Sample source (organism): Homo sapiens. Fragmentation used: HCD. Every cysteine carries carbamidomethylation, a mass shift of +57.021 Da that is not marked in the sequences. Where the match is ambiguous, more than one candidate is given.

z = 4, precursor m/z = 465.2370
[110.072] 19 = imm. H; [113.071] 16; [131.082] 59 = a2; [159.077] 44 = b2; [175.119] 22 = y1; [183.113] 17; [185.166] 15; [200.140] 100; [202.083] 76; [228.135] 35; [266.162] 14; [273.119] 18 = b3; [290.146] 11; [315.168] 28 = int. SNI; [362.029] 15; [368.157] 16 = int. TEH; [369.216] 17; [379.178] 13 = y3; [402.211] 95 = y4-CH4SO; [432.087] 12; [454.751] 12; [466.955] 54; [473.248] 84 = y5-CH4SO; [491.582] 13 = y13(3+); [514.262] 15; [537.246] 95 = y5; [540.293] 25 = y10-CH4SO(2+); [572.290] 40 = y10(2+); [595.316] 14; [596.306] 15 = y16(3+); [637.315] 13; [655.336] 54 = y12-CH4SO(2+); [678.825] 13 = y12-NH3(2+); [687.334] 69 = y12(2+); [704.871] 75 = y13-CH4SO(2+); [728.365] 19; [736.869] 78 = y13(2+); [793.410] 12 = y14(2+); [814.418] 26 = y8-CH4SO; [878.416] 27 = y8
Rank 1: ASNIVTEHKNNLASGM[+15.9949]R [99%]
Modified residues: oxidation on M16; Elemental formula: C75H128N26O27S; Theoretical neutral mass: 1856.9163 Da; Matched intensity: 67%; Bonds covered: 10 of 16; Protein match: Gametocyte-specific factor 1 (GTSF1, Q8WW33); Residues: 133-149; Species: Homo sapiens